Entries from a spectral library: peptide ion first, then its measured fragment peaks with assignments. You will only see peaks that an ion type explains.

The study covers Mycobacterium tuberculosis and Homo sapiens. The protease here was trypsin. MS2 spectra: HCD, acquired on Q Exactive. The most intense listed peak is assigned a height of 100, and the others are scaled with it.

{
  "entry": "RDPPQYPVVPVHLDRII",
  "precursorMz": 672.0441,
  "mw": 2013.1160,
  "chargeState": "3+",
  "ions": [[101.071,7,"immonium Q"],[110.071,57,"immonium H"],[112.087,5,"immonium R-NH3"],[136.075,79,"immonium Y"],[169.133,37,"int. PV-CO"],[197.128,25,"int. PV"],[213.086,5,"int. DP"],[237.133,5,"int. VH"],[251.149,6,"int. HL"],[255.107,6,"b2-NH3"],[272.134,30,"b2"],[296.195,6,"int. PVV"],[297.653,11,"b5++"],[323.170,4,"int. PPQ"],[334.186,6,"int. PVH"],[369.187,10,"b3"],[379.182,15,"b6++"],[383.730,32,"y6++"],[401.285,22,"y3"],[427.711,12,"b7++"],[481.791,17,"y8++"],[516.317,13,"y4"],[566.302,7,"b10-H2O++"],[594.297,55,"b5"],[629.395,24,"y5"],[718.392,5,"int. PVHLDR"],[729.366,25,"a6"],[740.331,5,"b6-NH3"],[757.359,72,"b6"],[766.454,27,"y6"],[865.519,11,"y7"],[925.485,20,"a8"],[945.542,5,"y8-NH3"],[953.479,30,"b8"],[962.574,100,"y8"],[1024.552,26,"a9"],[1052.548,19,"b9"],[1061.644,15,"y9"],[1257.760,12,"y11"]]
}
Estimated confidence: firm